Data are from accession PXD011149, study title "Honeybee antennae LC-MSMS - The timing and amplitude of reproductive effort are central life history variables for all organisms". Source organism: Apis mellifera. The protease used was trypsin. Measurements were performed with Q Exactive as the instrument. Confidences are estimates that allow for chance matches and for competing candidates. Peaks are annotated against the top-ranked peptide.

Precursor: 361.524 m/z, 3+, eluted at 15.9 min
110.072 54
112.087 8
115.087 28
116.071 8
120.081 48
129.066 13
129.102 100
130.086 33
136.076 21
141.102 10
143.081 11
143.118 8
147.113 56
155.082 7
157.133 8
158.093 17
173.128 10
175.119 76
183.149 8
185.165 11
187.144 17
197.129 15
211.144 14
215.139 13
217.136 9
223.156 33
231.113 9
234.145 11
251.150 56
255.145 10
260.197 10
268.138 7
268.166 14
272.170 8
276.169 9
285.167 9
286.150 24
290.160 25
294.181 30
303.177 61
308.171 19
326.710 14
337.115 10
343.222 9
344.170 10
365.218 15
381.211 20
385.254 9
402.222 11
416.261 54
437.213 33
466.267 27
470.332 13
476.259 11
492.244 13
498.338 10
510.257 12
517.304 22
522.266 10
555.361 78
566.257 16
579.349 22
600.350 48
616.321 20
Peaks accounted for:
* 175.119 = y1
* 303.177 = y2
* 416.261 = y3
* 517.304 = y4
* 251.150 = b2
* 308.171 = b3
* 437.213 = b4
* 566.257 = b5
* 158.093 = y1-17
* 285.167 = y2-18
* 286.150 = y2-17
* 290.160 = b3-18
* 223.156 = a2
* 110.072 = H immonium
* 112.087 = R-17 immonium
Suggested sequence: HLGEETLQR
Probability correct: 0.99
Next best: none found
PTMs: none
Formula: C45H75N15O16
Calculated monoisotopic mass: 1081.5516 Da
Backbone bonds with an ion: 7 of 8
Taxon: Apis mellifera
Observed mass: 1081.550 Da